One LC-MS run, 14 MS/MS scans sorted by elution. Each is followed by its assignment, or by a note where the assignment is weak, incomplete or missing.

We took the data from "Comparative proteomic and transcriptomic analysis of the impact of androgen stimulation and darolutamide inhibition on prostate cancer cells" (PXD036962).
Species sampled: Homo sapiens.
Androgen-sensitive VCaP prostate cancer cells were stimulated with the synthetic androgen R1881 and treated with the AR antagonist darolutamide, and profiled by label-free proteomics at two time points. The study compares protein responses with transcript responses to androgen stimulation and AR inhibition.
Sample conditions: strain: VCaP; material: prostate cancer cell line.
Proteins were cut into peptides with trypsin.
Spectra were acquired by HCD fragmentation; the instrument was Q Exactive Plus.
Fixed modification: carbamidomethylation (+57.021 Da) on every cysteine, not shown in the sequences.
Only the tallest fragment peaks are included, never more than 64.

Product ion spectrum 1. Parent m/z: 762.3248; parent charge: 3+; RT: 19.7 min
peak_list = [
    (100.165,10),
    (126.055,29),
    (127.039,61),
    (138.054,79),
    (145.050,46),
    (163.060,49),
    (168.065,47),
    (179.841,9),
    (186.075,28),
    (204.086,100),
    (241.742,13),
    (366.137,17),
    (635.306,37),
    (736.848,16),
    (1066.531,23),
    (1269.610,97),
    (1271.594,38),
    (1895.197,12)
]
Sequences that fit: unidentified

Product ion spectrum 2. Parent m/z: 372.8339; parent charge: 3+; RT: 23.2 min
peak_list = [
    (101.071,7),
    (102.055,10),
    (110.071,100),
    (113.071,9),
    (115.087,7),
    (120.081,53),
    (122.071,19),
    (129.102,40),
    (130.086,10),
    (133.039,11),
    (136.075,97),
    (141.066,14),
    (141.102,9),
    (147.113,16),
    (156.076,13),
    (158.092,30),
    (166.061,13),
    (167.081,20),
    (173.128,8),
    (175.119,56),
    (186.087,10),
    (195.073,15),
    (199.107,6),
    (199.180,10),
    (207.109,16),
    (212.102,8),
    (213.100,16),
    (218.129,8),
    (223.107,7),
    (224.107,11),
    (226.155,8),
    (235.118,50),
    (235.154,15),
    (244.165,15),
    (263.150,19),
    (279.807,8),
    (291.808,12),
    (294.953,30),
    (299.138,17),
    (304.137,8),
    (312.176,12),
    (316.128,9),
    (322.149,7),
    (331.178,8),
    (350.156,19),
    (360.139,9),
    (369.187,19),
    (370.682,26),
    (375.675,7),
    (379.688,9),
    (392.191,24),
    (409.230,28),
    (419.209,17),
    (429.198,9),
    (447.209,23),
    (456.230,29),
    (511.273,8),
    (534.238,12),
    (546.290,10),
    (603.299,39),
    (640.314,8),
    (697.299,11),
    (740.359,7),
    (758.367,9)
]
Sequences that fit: no peptide assigned

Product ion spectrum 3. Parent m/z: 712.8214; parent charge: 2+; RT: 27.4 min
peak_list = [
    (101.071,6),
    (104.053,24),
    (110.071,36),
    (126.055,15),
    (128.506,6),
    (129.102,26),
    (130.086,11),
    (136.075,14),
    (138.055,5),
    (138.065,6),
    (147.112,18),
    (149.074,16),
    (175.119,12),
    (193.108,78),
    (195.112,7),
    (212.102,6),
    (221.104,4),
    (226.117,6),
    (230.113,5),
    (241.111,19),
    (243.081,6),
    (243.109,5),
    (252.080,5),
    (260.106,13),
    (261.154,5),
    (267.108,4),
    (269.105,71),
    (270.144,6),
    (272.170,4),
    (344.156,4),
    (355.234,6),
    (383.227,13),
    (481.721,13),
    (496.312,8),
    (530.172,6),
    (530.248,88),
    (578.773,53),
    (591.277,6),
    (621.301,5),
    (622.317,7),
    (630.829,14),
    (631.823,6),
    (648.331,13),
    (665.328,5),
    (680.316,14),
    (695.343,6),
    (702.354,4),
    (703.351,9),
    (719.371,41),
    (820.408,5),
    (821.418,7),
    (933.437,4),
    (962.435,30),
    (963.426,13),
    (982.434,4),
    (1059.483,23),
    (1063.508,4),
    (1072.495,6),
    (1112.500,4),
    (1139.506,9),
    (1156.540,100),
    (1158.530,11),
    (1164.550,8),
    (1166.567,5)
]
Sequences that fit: {"HMPPPNMTTNER": "90%"}
PTMs: none; Chemical formula: C58H93N19O19S2
Annotation:
175.119	y1
962.435	y8
481.721	y8++
1059.483	y9
530.248	y9++
1156.540	y10
578.773	y10++
269.105	b2
1139.506	y10-NH3
241.111	a2
195.112	internal-PP
212.102	internal-PN
104.053	imm. M
110.071	imm. H

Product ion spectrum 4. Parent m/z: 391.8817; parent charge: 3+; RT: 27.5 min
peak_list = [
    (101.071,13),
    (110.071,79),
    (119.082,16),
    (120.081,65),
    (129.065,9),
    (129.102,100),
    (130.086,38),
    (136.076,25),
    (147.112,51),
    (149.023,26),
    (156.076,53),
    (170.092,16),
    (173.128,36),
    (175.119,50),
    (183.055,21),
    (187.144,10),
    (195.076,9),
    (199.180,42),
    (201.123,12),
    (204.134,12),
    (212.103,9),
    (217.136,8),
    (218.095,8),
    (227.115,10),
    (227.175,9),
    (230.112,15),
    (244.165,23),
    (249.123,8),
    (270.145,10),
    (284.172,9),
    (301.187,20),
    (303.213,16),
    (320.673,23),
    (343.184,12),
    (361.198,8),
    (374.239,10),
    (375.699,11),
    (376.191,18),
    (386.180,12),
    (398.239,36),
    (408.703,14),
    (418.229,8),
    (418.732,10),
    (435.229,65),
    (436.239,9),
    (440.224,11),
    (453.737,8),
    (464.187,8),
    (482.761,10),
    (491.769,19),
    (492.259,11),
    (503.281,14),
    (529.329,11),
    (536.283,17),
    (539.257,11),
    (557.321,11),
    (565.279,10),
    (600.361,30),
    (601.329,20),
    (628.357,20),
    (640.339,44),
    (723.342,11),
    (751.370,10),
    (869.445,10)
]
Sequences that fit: unassigned

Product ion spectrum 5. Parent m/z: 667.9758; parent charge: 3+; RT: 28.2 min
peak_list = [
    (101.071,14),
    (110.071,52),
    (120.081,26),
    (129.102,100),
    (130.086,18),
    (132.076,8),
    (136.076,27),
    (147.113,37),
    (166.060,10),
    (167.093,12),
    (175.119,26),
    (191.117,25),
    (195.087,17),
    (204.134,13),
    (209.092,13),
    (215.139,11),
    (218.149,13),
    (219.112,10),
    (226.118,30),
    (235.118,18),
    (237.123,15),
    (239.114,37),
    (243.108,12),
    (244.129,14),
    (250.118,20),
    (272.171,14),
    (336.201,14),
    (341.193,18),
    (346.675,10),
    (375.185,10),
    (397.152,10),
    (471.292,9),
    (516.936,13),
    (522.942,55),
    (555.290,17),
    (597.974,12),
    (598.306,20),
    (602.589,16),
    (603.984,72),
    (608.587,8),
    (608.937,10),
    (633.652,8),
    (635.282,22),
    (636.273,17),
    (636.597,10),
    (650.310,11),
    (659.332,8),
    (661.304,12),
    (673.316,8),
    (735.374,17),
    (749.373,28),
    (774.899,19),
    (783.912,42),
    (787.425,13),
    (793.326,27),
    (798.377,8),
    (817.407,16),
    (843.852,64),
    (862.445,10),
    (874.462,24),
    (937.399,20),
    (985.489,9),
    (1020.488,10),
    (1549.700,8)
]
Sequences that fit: unassigned

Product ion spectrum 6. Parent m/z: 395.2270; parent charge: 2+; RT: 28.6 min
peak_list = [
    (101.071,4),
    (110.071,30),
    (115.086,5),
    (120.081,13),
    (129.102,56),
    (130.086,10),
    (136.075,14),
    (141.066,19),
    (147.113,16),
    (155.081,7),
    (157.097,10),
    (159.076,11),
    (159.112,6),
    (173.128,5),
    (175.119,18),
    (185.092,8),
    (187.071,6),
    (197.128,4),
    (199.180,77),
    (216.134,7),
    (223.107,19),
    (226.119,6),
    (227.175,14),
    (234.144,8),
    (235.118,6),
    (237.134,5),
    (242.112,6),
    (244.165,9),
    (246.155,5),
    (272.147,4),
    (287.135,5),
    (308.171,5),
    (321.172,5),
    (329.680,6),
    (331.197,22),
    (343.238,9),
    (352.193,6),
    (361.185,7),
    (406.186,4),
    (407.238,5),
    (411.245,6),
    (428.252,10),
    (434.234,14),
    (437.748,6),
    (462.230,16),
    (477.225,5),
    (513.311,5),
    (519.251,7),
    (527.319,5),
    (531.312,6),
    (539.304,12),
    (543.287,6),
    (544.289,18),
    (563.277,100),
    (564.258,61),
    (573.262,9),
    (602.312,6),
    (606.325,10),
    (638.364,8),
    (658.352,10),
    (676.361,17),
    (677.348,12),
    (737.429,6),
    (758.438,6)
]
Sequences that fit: {"ILTTEGR": "75%", "LLTTGRE": "5%"}
Annotation (best match):
175.119	y1
361.185	y3
462.230	y4
563.277	y5
676.361	y6
227.175	b2
223.107	y4-NH3++
658.352	y6-H2O
329.680	y6-H2O++
199.180	a2

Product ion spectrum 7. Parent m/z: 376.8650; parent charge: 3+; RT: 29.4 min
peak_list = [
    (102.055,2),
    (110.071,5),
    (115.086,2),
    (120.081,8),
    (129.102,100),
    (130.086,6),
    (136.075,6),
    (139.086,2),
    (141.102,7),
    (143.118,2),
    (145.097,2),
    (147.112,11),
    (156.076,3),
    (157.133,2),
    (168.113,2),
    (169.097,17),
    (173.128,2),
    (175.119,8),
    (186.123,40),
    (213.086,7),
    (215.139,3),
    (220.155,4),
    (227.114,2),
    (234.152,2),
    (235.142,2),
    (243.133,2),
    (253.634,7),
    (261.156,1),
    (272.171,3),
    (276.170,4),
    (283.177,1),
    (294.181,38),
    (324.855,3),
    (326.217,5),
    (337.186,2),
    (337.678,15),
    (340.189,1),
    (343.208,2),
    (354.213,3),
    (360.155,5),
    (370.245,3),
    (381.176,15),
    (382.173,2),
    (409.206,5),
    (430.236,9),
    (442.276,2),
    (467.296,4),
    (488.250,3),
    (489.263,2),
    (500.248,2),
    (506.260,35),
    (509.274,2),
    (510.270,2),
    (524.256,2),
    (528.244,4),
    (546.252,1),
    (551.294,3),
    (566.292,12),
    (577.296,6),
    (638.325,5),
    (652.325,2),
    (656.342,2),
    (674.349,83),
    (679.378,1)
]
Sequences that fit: not identified

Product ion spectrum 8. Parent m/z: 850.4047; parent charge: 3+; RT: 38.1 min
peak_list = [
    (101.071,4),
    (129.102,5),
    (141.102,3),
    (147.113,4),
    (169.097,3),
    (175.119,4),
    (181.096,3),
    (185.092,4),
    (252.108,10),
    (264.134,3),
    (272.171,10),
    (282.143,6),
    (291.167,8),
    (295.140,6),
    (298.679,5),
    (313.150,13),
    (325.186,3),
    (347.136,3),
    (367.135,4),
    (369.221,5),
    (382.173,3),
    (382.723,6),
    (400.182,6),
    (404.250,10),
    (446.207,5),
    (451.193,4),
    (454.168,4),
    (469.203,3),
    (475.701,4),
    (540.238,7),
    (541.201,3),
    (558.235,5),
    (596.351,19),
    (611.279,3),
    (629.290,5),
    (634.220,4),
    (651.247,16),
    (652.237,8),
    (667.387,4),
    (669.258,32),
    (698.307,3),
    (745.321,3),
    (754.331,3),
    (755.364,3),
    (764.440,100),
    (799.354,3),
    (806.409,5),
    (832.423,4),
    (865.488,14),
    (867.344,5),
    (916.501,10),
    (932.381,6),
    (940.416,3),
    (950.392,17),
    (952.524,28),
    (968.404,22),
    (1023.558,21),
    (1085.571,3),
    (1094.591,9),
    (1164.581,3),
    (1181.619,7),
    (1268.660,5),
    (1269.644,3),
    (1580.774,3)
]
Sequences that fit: no peptide assigned

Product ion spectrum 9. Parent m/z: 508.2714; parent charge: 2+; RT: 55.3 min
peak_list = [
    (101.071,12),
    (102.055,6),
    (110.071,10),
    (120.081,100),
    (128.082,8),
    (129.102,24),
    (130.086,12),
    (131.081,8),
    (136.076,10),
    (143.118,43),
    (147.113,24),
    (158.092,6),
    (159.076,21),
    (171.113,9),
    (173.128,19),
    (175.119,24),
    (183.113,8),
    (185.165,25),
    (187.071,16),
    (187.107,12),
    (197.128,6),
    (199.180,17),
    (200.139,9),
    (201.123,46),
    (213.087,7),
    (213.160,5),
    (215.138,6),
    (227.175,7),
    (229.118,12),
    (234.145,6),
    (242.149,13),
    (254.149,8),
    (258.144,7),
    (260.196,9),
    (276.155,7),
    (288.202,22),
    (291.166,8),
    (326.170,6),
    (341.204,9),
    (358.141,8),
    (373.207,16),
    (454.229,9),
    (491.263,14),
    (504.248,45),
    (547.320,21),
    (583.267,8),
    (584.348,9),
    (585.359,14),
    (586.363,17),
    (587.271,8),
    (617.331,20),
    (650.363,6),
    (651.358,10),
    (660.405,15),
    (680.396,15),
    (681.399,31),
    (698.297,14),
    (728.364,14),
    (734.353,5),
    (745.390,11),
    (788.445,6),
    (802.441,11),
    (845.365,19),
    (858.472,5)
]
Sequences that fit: no confident match

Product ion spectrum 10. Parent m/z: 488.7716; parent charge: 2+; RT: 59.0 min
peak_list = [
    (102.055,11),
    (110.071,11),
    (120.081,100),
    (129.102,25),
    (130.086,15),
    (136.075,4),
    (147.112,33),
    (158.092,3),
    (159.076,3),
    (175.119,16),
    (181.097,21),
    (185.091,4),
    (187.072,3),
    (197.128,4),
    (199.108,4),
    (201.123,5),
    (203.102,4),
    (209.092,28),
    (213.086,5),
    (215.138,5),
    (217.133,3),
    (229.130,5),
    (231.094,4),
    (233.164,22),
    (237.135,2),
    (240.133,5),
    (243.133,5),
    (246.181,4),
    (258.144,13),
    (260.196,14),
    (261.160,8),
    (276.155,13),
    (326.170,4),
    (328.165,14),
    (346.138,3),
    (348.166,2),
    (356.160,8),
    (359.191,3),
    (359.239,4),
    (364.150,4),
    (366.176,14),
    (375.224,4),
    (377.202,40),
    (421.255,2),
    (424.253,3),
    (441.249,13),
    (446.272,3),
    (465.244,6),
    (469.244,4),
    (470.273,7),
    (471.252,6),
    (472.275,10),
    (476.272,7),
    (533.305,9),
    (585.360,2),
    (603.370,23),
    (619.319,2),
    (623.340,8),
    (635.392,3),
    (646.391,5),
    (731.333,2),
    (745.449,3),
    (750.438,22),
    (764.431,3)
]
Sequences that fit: {"EPFLLTEK": "95%"}
PTMs: none; Chemical formula: C46H73N9O14
Annotation:
147.112	y1
276.155	y2
377.202	y3
603.370	y5
750.438	y6
424.253	y7++
129.102	y1-H2O
130.086	y1-NH3
258.144	y2-H2O
359.191	y3-H2O
472.275	y4-H2O
237.135	y4-NH3++
585.360	y5-H2O
209.092	b2-H2O
356.160	b3-H2O
469.244	b4-H2O
102.055	a1
199.108	a2
197.128	internal-LT-H2O
215.138	internal-LT
233.164	internal-FL-CO
261.160	internal-FL
120.081	imm. F
Likely co-fragmented peptide: DLHVSTGEFTDLK, 3+, precursor 487.91. Ions: y2 260.196, b3 366.176, y3 375.224, b4 465.244, y4 476.272, y5 623.340

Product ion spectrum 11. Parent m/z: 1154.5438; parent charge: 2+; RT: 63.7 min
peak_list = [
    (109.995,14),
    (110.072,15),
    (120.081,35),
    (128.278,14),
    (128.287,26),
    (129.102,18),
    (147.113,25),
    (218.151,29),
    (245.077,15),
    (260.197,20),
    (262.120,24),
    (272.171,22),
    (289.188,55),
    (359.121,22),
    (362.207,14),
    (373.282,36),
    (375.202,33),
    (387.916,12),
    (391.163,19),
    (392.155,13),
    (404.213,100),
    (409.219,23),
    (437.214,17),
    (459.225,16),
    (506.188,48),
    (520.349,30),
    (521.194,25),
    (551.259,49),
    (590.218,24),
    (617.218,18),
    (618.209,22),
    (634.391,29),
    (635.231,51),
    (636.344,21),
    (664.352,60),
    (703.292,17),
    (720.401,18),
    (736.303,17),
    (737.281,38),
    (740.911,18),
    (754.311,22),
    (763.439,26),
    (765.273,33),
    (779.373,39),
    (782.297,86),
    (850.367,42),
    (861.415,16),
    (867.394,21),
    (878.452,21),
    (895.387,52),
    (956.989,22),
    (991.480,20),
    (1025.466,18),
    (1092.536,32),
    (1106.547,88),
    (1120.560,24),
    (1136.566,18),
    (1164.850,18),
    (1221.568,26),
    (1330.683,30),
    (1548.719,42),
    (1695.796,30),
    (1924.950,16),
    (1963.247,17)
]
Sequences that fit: unknown

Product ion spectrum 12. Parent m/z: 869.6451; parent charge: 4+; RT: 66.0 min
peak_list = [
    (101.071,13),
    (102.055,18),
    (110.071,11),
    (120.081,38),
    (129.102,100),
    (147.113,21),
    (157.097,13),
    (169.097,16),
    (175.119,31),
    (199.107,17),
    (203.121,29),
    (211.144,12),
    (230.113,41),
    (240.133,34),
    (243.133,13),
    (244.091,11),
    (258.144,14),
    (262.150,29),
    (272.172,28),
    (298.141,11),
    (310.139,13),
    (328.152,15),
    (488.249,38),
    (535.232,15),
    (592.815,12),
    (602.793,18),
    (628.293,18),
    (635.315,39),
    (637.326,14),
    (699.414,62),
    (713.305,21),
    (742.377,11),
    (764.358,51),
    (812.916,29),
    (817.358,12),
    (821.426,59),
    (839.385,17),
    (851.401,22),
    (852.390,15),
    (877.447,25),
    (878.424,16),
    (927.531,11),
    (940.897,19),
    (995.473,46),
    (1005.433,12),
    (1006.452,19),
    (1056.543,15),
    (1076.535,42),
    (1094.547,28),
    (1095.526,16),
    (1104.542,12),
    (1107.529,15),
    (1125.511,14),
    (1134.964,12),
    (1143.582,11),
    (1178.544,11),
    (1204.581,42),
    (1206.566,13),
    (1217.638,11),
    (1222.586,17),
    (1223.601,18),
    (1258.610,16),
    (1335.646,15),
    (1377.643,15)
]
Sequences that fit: none found

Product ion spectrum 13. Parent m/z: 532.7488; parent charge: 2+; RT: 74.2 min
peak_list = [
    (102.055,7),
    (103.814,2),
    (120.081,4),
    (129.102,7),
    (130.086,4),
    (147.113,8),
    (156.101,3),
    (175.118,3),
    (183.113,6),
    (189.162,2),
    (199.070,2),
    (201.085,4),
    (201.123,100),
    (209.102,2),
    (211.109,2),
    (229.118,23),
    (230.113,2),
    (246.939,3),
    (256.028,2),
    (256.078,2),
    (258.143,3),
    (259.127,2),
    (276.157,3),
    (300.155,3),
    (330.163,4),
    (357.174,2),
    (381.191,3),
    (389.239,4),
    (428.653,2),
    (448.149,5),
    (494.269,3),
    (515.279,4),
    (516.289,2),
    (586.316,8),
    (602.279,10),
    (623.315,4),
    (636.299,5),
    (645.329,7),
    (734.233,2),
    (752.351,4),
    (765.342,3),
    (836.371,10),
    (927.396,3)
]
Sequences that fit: no reliable match

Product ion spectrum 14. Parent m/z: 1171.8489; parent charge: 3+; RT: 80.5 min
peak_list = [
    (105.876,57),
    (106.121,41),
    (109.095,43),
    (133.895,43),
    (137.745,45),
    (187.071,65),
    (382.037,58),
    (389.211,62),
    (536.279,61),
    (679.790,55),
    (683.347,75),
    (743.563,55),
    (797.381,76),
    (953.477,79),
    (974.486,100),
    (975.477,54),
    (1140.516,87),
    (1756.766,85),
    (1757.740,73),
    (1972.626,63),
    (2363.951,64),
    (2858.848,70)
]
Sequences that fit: none found